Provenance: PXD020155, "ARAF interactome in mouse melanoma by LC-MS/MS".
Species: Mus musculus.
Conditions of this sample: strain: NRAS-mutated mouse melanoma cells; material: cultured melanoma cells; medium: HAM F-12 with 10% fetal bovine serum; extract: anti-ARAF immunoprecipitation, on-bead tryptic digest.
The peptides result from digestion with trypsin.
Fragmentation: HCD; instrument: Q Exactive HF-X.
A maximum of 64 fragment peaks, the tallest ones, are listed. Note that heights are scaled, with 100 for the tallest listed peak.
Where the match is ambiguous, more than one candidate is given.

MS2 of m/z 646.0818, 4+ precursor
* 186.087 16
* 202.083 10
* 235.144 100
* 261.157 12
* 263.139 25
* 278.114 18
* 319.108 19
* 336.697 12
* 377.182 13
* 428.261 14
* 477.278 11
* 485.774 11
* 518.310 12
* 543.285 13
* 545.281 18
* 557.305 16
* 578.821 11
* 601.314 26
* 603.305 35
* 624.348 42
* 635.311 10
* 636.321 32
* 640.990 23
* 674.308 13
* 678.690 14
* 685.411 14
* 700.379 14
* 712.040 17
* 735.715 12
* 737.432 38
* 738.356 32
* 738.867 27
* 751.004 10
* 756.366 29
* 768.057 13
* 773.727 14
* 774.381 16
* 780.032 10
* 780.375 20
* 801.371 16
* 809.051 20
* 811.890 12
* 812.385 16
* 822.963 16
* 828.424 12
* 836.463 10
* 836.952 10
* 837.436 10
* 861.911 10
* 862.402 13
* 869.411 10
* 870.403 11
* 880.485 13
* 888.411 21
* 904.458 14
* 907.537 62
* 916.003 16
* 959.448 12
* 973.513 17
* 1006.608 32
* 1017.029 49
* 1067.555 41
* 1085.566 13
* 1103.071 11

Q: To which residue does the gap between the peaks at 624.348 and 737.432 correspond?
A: It works out to 113.084, which fits leucine or isoleucine (L/I) (residue mass 113.084).

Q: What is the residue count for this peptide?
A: Residue count: 23.

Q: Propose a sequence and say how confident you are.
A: VYNATSDADLKEHMVGIIFSRSK
Match confidence: near certain

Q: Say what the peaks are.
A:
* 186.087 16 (int. NA)
* 202.083 10 (n/a)
* 235.144 100 (a2)
* 261.157 12 (n/a)
* 263.139 25 (b2)
* 278.114 18 (int. YN)
* 319.108 19 (n/a)
* 336.697 12 (n/a)
* 377.182 13 (b3)
* 428.261 14 (n/a)
* 477.278 11 (y4)
* 485.774 11 (n/a)
* 518.310 12 (n/a)
* 543.285 13 (n/a)
* 545.281 18 (n/a)
* 557.305 16 (n/a)
* 578.821 11 (n/a)
* 601.314 26 (n/a)
* 603.305 35 (n/a)
* 624.348 42 (y5)
* 635.311 10 (n/a)
* 636.321 32 (n/a)
* 640.990 23 (n/a)
* 674.308 13 (n/a)
* 678.690 14 (n/a)
* 685.411 14 (n/a)
* 700.379 14 (n/a)
* 712.040 17 (y19³⁺)
* 735.715 12 (y20³⁺)
* 737.432 38 (y6)
* 738.356 32 (n/a)
* 738.867 27 (n/a)
* 751.004 10 (n/a)
* 756.366 29 (n/a)
* 768.057 13 (n/a)
* 773.727 14 (y21³⁺)
* 774.381 16 (n/a)
* 780.032 10 (n/a)
* 780.375 20 (n/a)
* 801.371 16 (n/a)
* 809.051 20 (n/a)
* 811.890 12 (n/a)
* 812.385 16 (n/a)
* 822.963 16 (y14²⁺)
* 828.424 12 (n/a)
* 836.463 10 (n/a)
* 836.952 10 (n/a)
* 837.436 10 (n/a)
* 861.911 10 (n/a)
* 862.402 13 (n/a)
* 869.411 10 (n/a)
* 870.403 11 (n/a)
* 880.485 13 (y15²⁺)
* 888.411 21 (n/a)
* 904.458 14 (n/a)
* 907.537 62 (y8)
* 916.003 16 (y16²⁺)
* 959.448 12 (n/a)
* 973.513 17 (y17²⁺)
* 1006.608 32 (y9)
* 1017.029 49 (y18²⁺)
* 1067.555 41 (y19²⁺)
* 1085.566 13 (n/a)
* 1103.071 11 (y20²⁺)

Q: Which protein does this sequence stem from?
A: E3 ubiquitin-protein ligase MYCBP2 (Mycbp2, Q7TPH6), residues 4010 to 4032.

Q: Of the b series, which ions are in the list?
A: b2 and b3.